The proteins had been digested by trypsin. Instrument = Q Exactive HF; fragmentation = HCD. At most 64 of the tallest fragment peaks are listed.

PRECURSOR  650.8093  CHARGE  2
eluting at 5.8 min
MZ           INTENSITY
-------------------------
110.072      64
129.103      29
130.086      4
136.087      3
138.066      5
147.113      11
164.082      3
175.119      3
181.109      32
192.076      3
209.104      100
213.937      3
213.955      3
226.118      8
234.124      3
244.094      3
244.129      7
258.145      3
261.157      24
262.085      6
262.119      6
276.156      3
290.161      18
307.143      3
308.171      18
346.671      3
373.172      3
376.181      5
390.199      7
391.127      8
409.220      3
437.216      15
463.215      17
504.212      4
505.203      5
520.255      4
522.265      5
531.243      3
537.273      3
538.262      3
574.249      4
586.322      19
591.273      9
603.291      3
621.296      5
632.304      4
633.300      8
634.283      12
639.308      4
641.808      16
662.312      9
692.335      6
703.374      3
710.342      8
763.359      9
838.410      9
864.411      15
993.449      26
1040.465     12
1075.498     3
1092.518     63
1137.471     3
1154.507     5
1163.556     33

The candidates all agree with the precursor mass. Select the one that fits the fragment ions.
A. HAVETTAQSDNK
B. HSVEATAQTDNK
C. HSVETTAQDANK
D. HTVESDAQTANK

The peptide is HAVETTAQSDNK (A). Matched b and y ions by option: 20 for A, 7 for B, 5 for C and 5 for D.

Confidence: high, 99%
Annotation: imm(H) at 110.072, y1-H2O at 129.103, y1-NH3 at 130.086, y1 at 147.113, a2 at 181.109, b2 at 209.104, y2-NH3 at 244.129, y2 at 261.157, b3-H2O at 290.161, b3 at 308.171, b7-H2O 2+ at 346.671, y3 at 376.181, a4 at 409.220, b4 at 437.216, y4 at 463.215, b5-H2O at 520.255, b5 at 538.262, y5-NH3 at 574.249, y5 at 591.273, b6-H2O at 621.296, b6 at 639.308, prec-H2O 2+ at 641.808, y6 at 662.312, b7-H2O at 692.335, b7 at 710.342, y7 at 763.359, b8 at 838.410, y8 at 864.411, y9 at 993.449, b10 at 1040.465, y10-NH3 at 1075.498, y10 at 1092.518, b11-NH3 at 1137.471, b11 at 1154.507, y11 at 1163.556